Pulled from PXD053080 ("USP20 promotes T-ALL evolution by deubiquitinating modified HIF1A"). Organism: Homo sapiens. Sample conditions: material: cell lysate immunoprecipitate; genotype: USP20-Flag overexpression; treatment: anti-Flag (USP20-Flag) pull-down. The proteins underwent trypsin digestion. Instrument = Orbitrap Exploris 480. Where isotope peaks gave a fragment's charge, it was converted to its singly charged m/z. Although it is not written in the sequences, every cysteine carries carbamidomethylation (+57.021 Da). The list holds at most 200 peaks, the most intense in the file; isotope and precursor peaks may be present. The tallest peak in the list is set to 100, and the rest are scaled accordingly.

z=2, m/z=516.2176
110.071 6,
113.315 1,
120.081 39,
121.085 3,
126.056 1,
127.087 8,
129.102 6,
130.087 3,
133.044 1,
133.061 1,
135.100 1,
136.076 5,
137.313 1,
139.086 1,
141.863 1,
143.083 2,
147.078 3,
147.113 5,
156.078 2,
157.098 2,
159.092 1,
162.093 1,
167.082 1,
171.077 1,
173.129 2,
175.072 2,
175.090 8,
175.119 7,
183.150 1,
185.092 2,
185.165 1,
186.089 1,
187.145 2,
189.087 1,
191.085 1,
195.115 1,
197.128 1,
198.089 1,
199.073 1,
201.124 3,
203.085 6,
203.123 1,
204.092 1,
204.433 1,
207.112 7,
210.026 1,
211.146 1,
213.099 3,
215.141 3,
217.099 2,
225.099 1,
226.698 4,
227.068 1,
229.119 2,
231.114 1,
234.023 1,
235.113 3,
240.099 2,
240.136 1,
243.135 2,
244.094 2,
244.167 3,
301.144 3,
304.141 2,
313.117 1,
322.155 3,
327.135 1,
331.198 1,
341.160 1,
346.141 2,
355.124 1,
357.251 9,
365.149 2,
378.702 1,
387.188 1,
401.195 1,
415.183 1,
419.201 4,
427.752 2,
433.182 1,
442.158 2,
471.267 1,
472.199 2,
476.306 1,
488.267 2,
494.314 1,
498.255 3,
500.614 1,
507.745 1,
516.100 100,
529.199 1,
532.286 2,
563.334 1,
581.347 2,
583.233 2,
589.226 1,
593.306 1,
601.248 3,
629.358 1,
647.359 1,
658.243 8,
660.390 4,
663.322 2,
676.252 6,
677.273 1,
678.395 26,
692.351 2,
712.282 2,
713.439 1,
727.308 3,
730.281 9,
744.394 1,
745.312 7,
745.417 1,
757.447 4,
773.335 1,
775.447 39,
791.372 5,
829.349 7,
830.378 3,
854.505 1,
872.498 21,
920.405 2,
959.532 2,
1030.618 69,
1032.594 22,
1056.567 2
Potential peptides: {"AMVEEMQGH": 0.90}
PTMs: none | Monoisotopic mass: 1030.4212 Da | Mass error: -0.5 ppm | Intensity explained: 9% | Cleavages seen: 7 of 8 | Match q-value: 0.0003 | Source protein: Transducin beta-like protein 2 (TBL2, Q9Y4P3) | Residues: 407-415 | Specificity: one end was not made by the enzyme
Fragment matches:
110.071  H immonium
156.078  y1
175.090  a2
203.085  b2
213.099  y2
341.160  y3
415.183  y7++
472.199  y4
583.233  y5-H2O
601.248  y5
712.282  y6-H2O
730.281  y6
829.349  y7